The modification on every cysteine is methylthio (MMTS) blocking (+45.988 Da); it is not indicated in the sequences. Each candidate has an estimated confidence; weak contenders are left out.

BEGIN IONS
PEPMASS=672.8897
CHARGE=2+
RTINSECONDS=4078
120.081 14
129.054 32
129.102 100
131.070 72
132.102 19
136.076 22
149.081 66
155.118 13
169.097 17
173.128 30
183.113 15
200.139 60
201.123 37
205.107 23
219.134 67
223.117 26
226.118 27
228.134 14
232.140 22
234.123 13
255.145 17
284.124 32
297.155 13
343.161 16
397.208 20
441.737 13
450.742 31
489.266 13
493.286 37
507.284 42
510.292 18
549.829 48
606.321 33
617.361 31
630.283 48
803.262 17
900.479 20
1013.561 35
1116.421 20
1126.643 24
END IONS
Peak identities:
132.102  y1 +L
219.134  y2 +S
200.139  b2 +KA
489.266  b5 +TST
617.361  b6 +K
900.479  b9 +PAD
450.742  b9²⁺
1013.561  b10 +L
507.284  b10²⁺
1126.643  b11 +L
201.123  y2-H2O
183.113  b2-NH3
441.737  b9-H2O²⁺
284.124  int. PAD
397.208  int. PADL
510.292  int. PADLL
Match: KATSTKPADLLSL
Chance of being right: 99%
Mods: none
Formula: C59H105N15O20
Monoisotopic mass: 1343.7660 Da
Precursor mass error: -0.9 ppm
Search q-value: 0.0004
Precursor neutral mass: 1343.765 Da
Termini: one end was not made by the enzyme
Residues the ladder does not order: K1-A2, T3-T5, P7-D9

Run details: Organism(s): Marchantia polymorpha. Digestion protease: trypsin. Fragment spectra were generated by HCD and measured on Orbitrap Exploris 480.